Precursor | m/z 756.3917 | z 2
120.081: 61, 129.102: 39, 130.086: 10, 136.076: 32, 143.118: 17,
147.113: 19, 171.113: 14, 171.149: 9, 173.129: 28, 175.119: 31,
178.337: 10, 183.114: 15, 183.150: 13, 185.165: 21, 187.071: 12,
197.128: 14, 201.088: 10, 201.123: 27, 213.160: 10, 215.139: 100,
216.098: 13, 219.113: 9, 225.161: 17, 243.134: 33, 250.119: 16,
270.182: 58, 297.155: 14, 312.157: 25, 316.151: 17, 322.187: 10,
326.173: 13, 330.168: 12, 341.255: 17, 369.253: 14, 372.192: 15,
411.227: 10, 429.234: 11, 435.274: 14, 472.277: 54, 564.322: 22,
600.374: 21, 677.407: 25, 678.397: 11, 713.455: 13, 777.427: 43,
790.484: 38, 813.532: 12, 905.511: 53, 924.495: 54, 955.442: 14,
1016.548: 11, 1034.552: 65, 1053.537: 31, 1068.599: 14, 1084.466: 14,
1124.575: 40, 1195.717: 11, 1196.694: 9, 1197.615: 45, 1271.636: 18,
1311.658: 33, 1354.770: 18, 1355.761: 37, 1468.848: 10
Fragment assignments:
- 175.119: y1 +R
- 322.187: y2 +F
- 435.274: y3 +I
- 564.322: y4 +E
- 677.407: y5 +L
- 790.484: y6 +L
- 905.511: y7 +D
- 1034.552: y8 +E
- 1197.615: y9 +Y
- 1311.658: y10 +N
- 201.123: b2 +VT
- 1016.548: y8-H2O
- 183.114: b2-H2O
- 297.155: b3-H2O
- 173.129: a2
- 120.081: imm(F)
- 136.076: imm(Y)
Putative peptide: VTNYEDLLEIFR, confident
PTMs: none | Chemical formula: C69H106N16O22 | Precursor error: +1.4 ppm | Explained intensity: 34% | Bonds covered: 10 of 11 | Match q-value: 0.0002 | Protein: SecA-related protein (VC_A0628, Q9KLW3) | Protein's organism: Vibrio cholerae | Stretches of unproven order: V1-T2
Probable co-eluting peptide: VGLVVDTLIGQEEVVIKPLDK/3 at m/z 755.44, with y1 147.113, b3 270.182, b4 369.253, y4 472.277, y5 600.374, y6 713.455

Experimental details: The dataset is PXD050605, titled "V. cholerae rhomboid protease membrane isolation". Species of origin: Vibrio cholerae O1 biovar El Tor str. N16961. The sample: strain: N16961; material: membrane fraction; fraction: gel band 10. Digestion of the proteins employed trypsin. Spectra were acquired on Orbitrap Fusion Lumos.